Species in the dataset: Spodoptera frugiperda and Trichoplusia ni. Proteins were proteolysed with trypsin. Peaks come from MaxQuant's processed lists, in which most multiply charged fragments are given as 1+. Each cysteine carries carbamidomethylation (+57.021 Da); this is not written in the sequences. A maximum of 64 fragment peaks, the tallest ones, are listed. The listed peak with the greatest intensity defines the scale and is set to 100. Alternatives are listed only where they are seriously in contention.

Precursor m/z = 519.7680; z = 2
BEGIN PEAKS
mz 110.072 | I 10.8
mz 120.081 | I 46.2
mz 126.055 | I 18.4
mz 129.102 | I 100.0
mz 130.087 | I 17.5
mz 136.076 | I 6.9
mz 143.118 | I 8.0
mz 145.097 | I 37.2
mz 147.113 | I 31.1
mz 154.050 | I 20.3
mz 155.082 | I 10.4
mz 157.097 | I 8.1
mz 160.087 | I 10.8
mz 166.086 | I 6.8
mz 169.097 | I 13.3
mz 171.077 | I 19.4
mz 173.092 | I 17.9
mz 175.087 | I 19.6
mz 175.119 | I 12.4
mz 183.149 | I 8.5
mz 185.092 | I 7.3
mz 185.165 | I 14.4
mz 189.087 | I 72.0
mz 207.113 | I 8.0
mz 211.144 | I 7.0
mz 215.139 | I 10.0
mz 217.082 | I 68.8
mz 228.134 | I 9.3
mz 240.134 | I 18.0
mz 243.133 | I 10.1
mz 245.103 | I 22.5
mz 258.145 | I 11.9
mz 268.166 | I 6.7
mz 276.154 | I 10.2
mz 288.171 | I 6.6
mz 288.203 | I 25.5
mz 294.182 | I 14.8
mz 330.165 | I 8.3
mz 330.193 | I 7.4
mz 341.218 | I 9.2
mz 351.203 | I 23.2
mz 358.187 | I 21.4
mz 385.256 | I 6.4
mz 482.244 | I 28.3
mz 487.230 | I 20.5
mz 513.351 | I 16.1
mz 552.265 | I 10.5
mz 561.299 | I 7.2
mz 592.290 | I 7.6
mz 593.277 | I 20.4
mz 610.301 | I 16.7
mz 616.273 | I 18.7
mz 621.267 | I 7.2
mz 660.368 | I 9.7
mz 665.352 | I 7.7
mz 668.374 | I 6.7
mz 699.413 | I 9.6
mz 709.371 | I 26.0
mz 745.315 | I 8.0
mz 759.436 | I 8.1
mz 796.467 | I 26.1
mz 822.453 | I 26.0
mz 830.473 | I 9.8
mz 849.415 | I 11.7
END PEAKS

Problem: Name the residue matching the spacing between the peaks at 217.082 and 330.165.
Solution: The match is leucine or isoleucine (L/I): gap 113.083, residue mass 113.084.

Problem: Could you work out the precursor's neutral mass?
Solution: First m/z − 1.00728, then × 2: 1037.521 Da.

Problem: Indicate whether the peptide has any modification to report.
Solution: No, none to report.

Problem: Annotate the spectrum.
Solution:
147.11	y1 +K
294.18	y2 +F
351.20	y3 +G
482.24	y4 +M
610.30	y5 +Q
709.37	y6 +V
822.45	y7 +L
217.08	b2 +SE
330.17	b3 +L
129.10	y1-18
130.09	y1-17
593.28	y5-17
189.09	a2
341.22	internal LVQ
120.08	Imm-F

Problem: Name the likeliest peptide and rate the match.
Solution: {"SELVQMGFK": "99%"}

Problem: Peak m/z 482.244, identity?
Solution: The m/z 482.244 peak is y4, meaning the last 4 residues (MGFK), charge 1+.

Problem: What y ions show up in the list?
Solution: y1, y2, y3, y4, y5, y6 and y7.

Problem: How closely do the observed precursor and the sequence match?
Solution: The m/z should be 519.7681 in theory, so the error is -0.1 ppm.

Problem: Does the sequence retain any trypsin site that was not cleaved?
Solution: No site was missed.